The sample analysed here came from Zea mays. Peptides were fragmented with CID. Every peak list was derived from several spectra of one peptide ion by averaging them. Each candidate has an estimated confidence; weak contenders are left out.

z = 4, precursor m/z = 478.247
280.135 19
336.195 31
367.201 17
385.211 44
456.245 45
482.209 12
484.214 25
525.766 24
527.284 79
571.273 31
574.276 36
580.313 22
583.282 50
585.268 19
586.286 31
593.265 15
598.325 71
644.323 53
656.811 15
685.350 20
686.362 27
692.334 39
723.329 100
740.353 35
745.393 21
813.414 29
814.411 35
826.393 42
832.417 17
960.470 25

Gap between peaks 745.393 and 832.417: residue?
The separation is 87.024, consistent with serine (S) at residue mass 87.032.

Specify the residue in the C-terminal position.
K (lysine).

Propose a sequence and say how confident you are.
{"VVHSYVQHQSFAAAHTK": 0.99}

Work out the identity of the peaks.
527.284 (y5), 598.325 (y6), 583.282 (b10++), 456.245 (y4), 385.211 (y3), 692.334 (b12++), 574.276 (b10-H2O++), 814.411 (y8-H2O), 586.286 (b5), 571.273 (y15+++), 336.195 (b3), 813.414 (b7), 960.470 (y9), 580.313 (y6-H2O), 745.393 (y7), 685.350 (b6), 280.135 (internal-AAH), 832.417 (y8), 367.201 (y3-H2O), 656.811 (b11++)

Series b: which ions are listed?
b3, b5, b6, b7, b10, b11 and b12.

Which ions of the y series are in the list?
y3, y4, y5, y6, y7, y8, y9 and y15.

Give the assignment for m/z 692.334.
m/z 692.334: b12++, the first 12 residues (VVHSYVQHQSFA), charge 2+.